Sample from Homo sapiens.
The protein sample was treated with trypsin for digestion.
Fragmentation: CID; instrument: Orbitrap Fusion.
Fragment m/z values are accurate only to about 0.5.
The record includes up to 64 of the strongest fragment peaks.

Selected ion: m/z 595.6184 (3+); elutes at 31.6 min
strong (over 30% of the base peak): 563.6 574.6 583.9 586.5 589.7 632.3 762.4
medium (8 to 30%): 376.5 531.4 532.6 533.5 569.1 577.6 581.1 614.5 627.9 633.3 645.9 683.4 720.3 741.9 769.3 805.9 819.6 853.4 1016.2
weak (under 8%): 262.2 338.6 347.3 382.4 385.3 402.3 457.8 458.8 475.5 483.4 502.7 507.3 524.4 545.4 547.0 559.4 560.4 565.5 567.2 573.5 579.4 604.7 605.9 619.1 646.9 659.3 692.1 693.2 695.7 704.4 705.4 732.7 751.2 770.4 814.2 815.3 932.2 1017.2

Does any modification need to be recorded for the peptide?
Yes, the following: a TMT 6/10/11-plex tag on the N-terminus and carbamidomethylation on C4.

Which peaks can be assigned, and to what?
402.3 -> y3 | 507.3 -> b2 | 531.4 -> y4 | 577.6 -> b6(2+) | 589.7 -> precursor-H2O(3+) | 627.9 -> b7(2+) | 632.3 -> y5 | 633.3 -> y5 13C | 683.4 -> b8-H2O(2+) | 693.2 -> b3 | 741.9 -> b9(2+) | 769.3 -> y6 | 770.4 -> y6 13C | 805.9 -> b10(2+) | 853.4 -> b4

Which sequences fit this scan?
(tmt)-YNWC(cam)YHTEVQR (very strong, 99%)

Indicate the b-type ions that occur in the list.
b2, b3, b4, b6, b7, b9 and b10.

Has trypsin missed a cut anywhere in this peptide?
None were missed.

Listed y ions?
y3, y4, y5 and y6.

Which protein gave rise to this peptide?
Choline dehydrogenase, mitochondrial (CHDH, Q8NE62), residues 103 to 113.